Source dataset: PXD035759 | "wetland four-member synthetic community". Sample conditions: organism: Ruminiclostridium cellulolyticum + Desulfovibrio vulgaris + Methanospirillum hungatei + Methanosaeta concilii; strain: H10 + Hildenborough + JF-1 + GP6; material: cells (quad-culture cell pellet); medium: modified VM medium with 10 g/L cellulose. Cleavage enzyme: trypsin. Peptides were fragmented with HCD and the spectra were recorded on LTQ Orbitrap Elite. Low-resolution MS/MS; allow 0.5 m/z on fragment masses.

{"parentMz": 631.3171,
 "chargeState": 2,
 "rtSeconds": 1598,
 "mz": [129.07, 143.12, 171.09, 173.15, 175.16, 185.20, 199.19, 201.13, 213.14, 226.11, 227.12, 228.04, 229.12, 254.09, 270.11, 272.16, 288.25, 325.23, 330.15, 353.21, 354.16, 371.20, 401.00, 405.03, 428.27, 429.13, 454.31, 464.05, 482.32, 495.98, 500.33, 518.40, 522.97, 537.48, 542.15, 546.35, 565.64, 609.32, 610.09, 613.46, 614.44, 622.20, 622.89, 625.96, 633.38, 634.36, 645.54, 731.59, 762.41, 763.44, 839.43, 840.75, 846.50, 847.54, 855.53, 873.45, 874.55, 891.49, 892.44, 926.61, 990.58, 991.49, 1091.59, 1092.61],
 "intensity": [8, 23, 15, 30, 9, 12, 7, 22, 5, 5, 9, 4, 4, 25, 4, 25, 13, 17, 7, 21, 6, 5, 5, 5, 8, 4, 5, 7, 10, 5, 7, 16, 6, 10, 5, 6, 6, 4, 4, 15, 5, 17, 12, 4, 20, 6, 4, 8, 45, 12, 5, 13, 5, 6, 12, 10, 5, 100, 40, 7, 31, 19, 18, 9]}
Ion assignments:
- 175.16: y1 +R
- 288.25: y2 +L
- 518.40: y4 +TE
- 633.38: y5 +D
- 762.41: y6 +Q[Deamidated]
- 891.49: y7 +E
- 990.58: y8 +V
- 495.98: y8++
- 1091.59: y9 +T
- 546.35: y9++
- 171.09: b2 +GL
- 272.16: b3 +T
- 371.20: b4 +V
- 873.45: y7-H2O
- 537.48: y9-H2O++
- 254.09: b3-H2O
- 353.21: b4-H2O
- 482.32: b5-H2O
- 143.12: a2
- 622.20: precursor-H2O++
- 354.16: b4-H2O 13C
- 634.36: y5 13C
- 763.44: y6 13C
- 874.55: y7-H2O 13C
- 892.44: y7 13C
- 991.49: y8 13C
- 1092.61: y9 13C
Leading candidate: GLTVEQ[Deamidated]DTELR
Match confidence: almost certain
Elemental formula: C52H88N14O22; Bond coverage: 8 of 10; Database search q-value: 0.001; Taxon: Ruminiclostridium cellulolyticum; Measured neutral mass: 1260.620 Da; Order taken from the database: G1-L2, T8-E9